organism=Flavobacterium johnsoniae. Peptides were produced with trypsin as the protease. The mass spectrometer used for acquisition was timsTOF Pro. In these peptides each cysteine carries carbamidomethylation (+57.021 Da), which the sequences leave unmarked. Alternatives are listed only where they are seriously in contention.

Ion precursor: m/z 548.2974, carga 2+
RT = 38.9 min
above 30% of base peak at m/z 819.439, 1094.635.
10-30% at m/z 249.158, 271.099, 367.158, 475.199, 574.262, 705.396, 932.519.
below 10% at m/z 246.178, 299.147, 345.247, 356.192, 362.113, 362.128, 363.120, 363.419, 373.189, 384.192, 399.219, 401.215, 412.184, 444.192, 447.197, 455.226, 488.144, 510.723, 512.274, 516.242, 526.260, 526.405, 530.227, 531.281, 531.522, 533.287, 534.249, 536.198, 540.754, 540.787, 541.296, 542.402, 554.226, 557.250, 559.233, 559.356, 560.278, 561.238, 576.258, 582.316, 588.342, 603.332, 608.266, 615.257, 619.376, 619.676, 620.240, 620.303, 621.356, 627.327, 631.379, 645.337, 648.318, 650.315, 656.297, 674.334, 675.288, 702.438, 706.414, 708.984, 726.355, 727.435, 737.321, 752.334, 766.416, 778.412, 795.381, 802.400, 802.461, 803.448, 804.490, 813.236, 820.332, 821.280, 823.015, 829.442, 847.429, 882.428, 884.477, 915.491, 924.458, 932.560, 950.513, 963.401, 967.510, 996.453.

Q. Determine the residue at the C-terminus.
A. Lysine, written K.

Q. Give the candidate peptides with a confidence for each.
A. YINSCIVVK [0.99]

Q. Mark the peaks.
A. y2 246.18 | a2 249.16 | y3 345.25 | int(NSC) 362.11 | b3-H2O 373.19 | y7-H2O^2 401.22 | b5-H2O 620.24 | y6 705.40 | y7-NH3 802.40 | y7 819.44 | y8-NH3 915.49 | y8 932.52

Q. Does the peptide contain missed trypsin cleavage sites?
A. No missed sites.

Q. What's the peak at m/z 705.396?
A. Ion y6 is the peak at m/z 705.396: the last 6 residues (SCIVVK), charge 1+.